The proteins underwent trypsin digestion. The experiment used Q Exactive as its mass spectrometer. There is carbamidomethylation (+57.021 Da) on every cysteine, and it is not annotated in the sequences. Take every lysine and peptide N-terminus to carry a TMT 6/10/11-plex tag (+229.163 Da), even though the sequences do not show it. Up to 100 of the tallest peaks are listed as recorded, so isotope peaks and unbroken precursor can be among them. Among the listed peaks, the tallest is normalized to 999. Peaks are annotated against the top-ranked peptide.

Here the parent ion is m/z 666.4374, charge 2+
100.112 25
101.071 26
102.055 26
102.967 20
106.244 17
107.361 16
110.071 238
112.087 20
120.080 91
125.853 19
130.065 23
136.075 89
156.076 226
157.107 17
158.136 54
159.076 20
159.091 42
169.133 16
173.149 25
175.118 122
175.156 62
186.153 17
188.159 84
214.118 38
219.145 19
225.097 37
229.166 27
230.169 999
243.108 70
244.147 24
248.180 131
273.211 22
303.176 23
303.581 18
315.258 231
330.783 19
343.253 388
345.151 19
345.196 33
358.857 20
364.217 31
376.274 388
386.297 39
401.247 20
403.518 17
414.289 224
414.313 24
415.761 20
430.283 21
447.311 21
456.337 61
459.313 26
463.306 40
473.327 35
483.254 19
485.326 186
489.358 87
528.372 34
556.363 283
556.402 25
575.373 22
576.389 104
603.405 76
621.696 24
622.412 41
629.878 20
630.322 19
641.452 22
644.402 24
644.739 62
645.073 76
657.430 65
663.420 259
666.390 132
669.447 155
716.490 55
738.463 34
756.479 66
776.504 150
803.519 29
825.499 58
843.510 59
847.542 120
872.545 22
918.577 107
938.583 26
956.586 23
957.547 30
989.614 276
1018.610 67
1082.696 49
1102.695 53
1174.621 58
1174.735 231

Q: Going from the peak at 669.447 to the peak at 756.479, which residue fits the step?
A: The observed gap, 87.032, agrees with the residue mass of serine (S), 87.032.

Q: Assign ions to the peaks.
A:
214.118,internal-AAA
230.169,tag ion
315.258,a(1)
343.253,b(1)
376.274,y(1)
386.297,a(2)
414.289,b(2)
415.761,y(6)-17^2
485.326,b(3)
489.358,y(2)
556.363,b(4)
576.389,y(3)
641.452,a(5)
657.430,parent-18^2
663.420,y(4)
669.447,b(5)
738.463,b(6)-18
756.479,b(6)
776.504,y(5)
825.499,b(7)-18
843.510,b(7)
847.542,y(6)
918.577,y(7)
938.583,b(8)-18
956.586,b(8)
989.614,y(8)

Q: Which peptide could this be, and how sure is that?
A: IAAAISSLK [very strong, 99%]

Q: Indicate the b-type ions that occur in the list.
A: b1, b2, b3, b4, b5, b6, b7 and b8.

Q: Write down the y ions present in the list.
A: y1, y2, y3, y4, y5, y6, y7 and y8.